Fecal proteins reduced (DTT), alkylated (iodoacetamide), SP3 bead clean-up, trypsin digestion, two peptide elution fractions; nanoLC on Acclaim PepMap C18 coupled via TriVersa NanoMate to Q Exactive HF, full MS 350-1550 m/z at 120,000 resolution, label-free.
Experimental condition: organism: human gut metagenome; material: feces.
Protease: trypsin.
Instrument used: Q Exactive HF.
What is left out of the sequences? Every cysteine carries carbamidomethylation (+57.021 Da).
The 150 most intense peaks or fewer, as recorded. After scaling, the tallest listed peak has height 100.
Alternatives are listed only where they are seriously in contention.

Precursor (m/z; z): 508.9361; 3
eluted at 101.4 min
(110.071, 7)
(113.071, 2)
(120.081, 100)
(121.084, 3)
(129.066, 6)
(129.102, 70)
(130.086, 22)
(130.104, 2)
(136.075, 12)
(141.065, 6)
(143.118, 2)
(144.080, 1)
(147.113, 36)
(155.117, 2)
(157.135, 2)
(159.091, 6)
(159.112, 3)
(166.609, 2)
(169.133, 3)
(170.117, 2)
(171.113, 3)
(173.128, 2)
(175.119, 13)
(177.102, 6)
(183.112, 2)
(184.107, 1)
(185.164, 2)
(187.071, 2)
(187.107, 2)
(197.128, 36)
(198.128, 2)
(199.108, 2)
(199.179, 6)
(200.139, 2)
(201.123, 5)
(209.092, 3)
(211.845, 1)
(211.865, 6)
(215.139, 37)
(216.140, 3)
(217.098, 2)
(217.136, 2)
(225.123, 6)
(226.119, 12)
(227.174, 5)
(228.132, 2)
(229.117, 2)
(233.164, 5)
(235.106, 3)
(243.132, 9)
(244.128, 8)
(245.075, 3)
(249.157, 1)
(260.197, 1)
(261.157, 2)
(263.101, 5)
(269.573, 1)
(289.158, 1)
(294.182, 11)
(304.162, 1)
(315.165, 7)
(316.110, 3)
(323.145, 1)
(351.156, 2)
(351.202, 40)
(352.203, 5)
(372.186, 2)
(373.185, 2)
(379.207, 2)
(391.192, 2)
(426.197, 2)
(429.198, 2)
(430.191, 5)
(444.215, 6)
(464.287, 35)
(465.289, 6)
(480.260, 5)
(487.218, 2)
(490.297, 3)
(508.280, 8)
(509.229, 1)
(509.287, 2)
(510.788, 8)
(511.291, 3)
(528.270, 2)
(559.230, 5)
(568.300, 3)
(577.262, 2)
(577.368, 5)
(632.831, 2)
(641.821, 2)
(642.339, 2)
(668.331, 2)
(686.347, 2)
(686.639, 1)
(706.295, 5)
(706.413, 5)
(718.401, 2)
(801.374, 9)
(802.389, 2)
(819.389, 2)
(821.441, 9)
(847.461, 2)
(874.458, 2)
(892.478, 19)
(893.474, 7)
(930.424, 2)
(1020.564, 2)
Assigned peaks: 147.113 (y1); 294.182 (y2); 351.202 (y3); 464.287 (y4); 577.368 (y5); 706.413 (y6); 821.441 (y7); 892.478 (y8); 1020.564 (y9); 510.788 (y9^2+); 568.300 (y10^2+); 379.207 (y10^3+); 243.132 (b2); 819.389 (b7); 129.102 (y1-18); 130.086 (y1-17); 874.458 (y8-18); 632.831 (y11-18^2+); 225.123 (b2-18); 372.186 (b3-18); 487.218 (b4-18); 686.347 (b6-18); 801.374 (b7-18); 930.424 (b8-18); 215.139 (a2); 143.118 (int. LG-28); 171.113 (int. LG); 187.071 (int. AD); 199.179 (int. IL-28); 200.139 (int. KA); 227.174 (int. IL); 233.164 (int. LF-28); 235.106 (int. FD-28); 244.128 (int. DK); 245.075 (int. DE); 261.157 (int. LF); 263.101 (int. FD); 315.165 (int. DKA); 429.198 (int. ADEI); 430.191 (int. DKAD); 120.081 (immonium F); 121.084 (immonium F isotope); 130.104 (y1-18 isotope); 216.140 (a2 isotope); 352.203 (y3 isotope); 465.289 (y4 isotope); 511.291 (y9^2+ isotope); 893.474 (y8 isotope)
First choice: ELFDKADEILGFK
Assignment confidence: confident
Modifications: none
Molecular formula: C71H109N15O22
Precursor mass error: -0.5 ppm
Bonds covered: 11 of 12
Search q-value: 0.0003
Neutral mass: 1523.786 Da
Stretches of unproven order: E1-L2